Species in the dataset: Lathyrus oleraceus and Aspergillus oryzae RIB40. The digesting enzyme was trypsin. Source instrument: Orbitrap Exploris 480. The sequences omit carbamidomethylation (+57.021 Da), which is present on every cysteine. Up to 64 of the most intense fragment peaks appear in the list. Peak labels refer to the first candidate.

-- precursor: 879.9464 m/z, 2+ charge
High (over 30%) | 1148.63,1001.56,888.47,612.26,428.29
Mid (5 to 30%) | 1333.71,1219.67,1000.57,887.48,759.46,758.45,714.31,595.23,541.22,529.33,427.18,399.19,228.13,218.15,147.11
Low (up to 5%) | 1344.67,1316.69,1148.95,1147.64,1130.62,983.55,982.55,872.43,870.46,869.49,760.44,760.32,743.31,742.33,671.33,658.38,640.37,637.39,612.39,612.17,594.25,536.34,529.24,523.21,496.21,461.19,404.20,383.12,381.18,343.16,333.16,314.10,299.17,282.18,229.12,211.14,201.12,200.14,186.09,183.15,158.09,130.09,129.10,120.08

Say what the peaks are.
* 147.11 = y1 +K
* 218.15 = y2 +A
* 428.29 = y4 +PI
* 529.33 = y5 +T
* 758.45 = y7 +TQ
* 887.48 = y8 +E
* 1000.57 = y9 +I
* 1147.64 = y10 +F
* 314.10 = b3 +(pyro)-QSD
* 427.18 = b4 +L
* 541.22 = b5 +N
* 612.26 = b6 +A
* 129.10 = y1-H2O
* 130.09 = y1-NH3
* 200.14 = y2-H2O
* 201.12 = y2-NH3
* 640.37 = y6-NH3
* 870.46 = y8-NH3
* 982.55 = y9-H2O
* 983.55 = y9-NH3
* 1130.62 = y10-NH3
* 523.21 = b5-H2O
* 594.25 = b6-H2O
* 595.23 = b6-NH3
* 399.19 = a4
* 158.09 = int NA-CO
* 183.15 = int PI-CO
* 186.09 = int NA
* 211.14 = int PI
* 228.13 = int LN
* 229.12 = int DL
* 282.18 = int PIA
* 299.17 = int LNA
* 333.16 = int NAF
* 343.16 = int DLN
* 120.08 = imm(F)

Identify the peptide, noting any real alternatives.
(pyro)-QSDLNAFIETQTPIAK - almost certain, 99%

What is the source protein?
glucan 1,4-alpha-glucosidase (AO090003000321, Q2ULP9, Aspergillus oryzae), residues 27 to 42.

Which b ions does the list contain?
b3, b4, b5 and b6.

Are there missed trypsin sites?
No missed sites.